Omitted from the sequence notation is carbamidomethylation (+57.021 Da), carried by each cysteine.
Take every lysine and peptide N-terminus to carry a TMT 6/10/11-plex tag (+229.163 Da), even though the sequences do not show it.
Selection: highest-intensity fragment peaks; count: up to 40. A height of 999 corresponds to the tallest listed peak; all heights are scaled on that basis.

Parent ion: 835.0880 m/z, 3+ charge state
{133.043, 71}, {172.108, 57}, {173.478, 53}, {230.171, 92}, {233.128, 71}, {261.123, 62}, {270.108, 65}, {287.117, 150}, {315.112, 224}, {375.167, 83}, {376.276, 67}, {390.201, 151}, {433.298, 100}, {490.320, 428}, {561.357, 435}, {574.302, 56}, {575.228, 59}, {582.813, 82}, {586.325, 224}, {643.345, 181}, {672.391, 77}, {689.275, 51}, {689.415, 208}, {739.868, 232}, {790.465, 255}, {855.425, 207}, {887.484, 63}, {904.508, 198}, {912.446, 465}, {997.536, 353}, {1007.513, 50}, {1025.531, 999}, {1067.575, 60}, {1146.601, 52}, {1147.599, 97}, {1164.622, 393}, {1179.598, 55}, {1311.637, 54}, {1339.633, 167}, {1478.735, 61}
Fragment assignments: y1 at 376.28; y2 at 433.30; y3 at 490.32; y4 at 561.36; y5 at 689.42; y6 at 790.47; y7 at 904.51; y8 at 1067.58; y9 at 1164.62; y9++ at 582.81; y12 at 1478.74; y12++ at 739.87; b1 at 390.20; b3 at 586.33; b4 at 643.35; b6 at 855.43; b7 at 912.45; b8 at 1025.53; b10 at 1179.60; b11 at 1339.63; y5-NH3 at 672.39; y7-NH3 at 887.48; y9-NH3 at 1147.60; y9-NH3++ at 574.30; b8-H2O at 1007.51; a8 at 997.54; a11 at 1311.64; int. PY-CO at 233.13; int. PY at 261.12; int. GPD at 270.11; int. PGC at 315.11; int. PYN at 375.17; int. PGCPY at 575.23; int. PGCPYN at 689.28; imm C(cam) at 133.04; tag ion at 230.17
ID: CPVGPDGLPGCPYNTQAGGK
Assignment confidence: 0.99
PTMs: only the fixed ones
Molecular formula: C102[13C]8H173N27[15N]2O33S2
Explained intensity: 95%
Bond coverage: 16 of 19
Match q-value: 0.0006
Cleavage: one end was not made by the enzyme
Order not shown by the fragments: P2-V3, P5-D6, P9-G10

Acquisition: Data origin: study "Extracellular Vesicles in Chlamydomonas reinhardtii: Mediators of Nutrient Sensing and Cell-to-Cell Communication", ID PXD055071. Derived from Chlamydomonas reinhardtii. Experimental condition: material: extracellular vesicles from culture medium. Digested with trypsin. Tandem mass spectra were obtained on Orbitrap Fusion by means of HCD fragmentation.